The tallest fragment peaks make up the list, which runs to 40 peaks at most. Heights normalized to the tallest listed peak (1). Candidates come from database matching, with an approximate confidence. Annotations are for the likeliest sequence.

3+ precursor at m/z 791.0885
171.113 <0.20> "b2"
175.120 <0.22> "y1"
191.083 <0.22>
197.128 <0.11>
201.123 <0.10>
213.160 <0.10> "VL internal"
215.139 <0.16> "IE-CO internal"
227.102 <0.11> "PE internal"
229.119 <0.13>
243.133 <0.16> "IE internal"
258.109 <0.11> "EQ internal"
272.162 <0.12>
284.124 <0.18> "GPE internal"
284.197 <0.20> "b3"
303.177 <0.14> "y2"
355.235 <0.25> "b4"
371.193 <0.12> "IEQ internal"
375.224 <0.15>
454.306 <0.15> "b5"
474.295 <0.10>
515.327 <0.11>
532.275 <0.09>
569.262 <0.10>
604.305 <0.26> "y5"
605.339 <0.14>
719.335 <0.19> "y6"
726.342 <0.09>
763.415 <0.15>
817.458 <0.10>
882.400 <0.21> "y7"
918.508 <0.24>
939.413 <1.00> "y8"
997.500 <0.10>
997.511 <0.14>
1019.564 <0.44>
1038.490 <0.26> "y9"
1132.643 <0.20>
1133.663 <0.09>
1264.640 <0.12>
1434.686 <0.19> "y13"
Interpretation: AVLAVIEQIGPELVGYDATEQR
Posterior probability: 99%
Alternatives: none found
Modified residues: none
Elemental formula: C105H171N27O35
Theoretical neutral mass: 2370.2431 Da
Matched intensity: 58%
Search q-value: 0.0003
Protein's organism: Streptomyces rimosus
Order taken from the database: A1-V2, I6-I9, G10-L13, A18-E20

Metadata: Source organism: Streptomyces rimosus subsp. rimosus. Sample details: material: cells. The proteins underwent trypsin digestion. Acquisition was done on Q Exactive HF. Fragment peaks have been charge-reduced to 1+ wherever their charge could be determined.